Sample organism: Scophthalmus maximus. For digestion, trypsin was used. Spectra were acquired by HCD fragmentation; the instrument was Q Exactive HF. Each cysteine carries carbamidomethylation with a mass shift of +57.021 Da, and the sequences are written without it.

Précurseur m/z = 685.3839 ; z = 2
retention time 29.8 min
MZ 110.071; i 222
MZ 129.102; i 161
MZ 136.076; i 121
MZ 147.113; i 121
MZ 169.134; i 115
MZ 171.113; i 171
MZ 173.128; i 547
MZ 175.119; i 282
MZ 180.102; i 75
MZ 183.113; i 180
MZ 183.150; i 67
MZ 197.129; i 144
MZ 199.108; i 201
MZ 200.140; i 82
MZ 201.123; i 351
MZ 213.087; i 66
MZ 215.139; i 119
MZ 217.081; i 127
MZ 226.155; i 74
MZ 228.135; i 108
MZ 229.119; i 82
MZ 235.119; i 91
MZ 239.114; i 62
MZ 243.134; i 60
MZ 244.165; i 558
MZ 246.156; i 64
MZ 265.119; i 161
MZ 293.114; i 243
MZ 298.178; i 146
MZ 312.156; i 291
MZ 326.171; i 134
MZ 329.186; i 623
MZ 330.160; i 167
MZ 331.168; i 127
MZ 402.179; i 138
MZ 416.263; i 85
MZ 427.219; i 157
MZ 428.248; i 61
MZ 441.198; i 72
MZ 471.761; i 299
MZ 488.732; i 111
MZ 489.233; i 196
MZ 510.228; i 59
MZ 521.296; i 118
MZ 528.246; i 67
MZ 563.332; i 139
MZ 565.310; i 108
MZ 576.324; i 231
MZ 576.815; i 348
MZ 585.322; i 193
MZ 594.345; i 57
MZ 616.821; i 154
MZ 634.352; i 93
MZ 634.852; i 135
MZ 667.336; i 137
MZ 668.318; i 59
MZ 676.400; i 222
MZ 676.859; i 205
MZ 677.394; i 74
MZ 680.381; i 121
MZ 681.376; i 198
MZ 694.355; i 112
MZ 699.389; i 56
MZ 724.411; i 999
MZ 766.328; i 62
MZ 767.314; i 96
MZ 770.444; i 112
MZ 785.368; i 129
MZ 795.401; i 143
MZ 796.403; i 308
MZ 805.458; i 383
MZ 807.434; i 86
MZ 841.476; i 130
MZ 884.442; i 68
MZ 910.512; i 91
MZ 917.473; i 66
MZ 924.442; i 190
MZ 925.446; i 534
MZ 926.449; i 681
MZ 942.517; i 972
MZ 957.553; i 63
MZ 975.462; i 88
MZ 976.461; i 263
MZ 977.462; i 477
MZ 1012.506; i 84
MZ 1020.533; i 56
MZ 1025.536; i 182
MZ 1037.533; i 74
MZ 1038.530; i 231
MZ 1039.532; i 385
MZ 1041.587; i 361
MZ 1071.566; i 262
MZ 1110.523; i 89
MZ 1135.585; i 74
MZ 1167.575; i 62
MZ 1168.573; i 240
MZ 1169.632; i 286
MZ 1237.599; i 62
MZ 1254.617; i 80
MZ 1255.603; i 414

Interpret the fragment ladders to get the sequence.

The 2+ precursor ion, m/z 685.3839, has neutral mass 1368.753 Da.

y ladder, starting at 19.018 for water plus a proton, read from the C-terminus:
y1 175.119: +156.101 = R
y3 416.263: +241.144 = maybe L/I + Q; order not shown
y4 563.332: +147.069 = F
y6 805.458: +242.126 = maybe E + L/I, or K + N; order not shown
y7 942.517: +137.059 = H
y8 1041.587: +99.070 = V
Interval from the last y ion to the full peptide (MH+): 328.17 = an unread stretch

Take a proton (1.007) as the start and read the b series from the N-terminus:
b2 201.123: +200.116 = maybe L/I + S, or T + V; order not shown
b3 329.186: +128.063 = Q
b4 428.248: +99.062 = V
b5 565.310: +137.062 = H
b6 694.355: +129.045 = E
b7 807.434: +113.079 = L/I

So far the sequence reads [200.116]QVHELF[241.144]R, with masses in place of the unread parts. Read L as L or I.

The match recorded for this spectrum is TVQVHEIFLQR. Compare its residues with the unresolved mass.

Gap 200.116 -> TV (200.116)
Gap 241.144 -> LQ (241.143)
Calculated mass 1368.751 Da; observed 1368.753 Da.

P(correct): 99%
Ion assignments:
  175.119 y1+
  416.263 y3+
  563.332 y4+
  805.458 y6+
  942.517 y7+
  471.761 y7++
  1041.587 y8+
  521.296 y8++
  585.322 y9++
  201.123 b2+
  329.186 b3+
  428.248 b4+
  565.310 b5+
  694.355 b6+
  807.434 b7+
  576.324 y9-H2O++
  576.815 y9-NH3++
  183.113 b2-H2O+
  312.156 b3-NH3+
  173.128 a2+
  110.071 imm(H)
Probable second peptide in the scan: TPVETAADVQIPK, charge 2, m/z 684.87; its peaks: y1+ 147.113, b2+ 199.108, y2+ 244.165, b3+ 298.178, b4+ 427.219, y7+ 770.444, b8+ 785.368, y8+ 841.476, b9+ 884.442, y10+ 1071.566